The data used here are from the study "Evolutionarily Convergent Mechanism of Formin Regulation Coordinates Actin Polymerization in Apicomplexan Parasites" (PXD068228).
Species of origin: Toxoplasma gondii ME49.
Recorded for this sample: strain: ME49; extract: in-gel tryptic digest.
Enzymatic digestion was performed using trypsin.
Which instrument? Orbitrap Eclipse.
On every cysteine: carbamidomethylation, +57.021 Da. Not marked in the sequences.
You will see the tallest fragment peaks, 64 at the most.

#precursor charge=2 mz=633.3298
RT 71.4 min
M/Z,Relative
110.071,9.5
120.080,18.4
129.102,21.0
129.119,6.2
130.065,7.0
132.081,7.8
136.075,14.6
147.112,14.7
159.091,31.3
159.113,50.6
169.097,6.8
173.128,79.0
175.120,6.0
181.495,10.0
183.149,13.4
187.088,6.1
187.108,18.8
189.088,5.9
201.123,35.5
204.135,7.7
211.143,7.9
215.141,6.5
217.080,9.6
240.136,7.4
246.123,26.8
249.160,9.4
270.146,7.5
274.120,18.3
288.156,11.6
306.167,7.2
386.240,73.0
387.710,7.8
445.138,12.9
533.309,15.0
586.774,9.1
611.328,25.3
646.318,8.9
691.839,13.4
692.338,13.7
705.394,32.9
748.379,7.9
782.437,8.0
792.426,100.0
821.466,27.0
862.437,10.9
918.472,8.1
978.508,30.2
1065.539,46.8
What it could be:
- SLSWSATFPAAK, probability 0.99
Modifications: none
Calculated mass: 1264.6452 Da
Share of listed intensity explained: 63%
Bonds covered: 7 of 11
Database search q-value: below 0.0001
Observed mass: 1264.645 Da
Order taken from the database: S1-L2, A6-T7, P9-A11
Peaks accounted for: 147.112: y1, 386.240: y4, 533.309: y5, 705.394: y7, 792.426: y8, 978.508: y9, 1065.539: y10, 201.123: b2, 288.156: b3, 129.102: y1-H2O, 387.710: y8-H2O^2, 270.146: b3-H2O, 173.128: a2, 169.097: int(PA), 240.136: int(PAA), 246.123: int(SW-CO), 274.120: int(SW), 120.080: imm(F), 159.091: imm(W)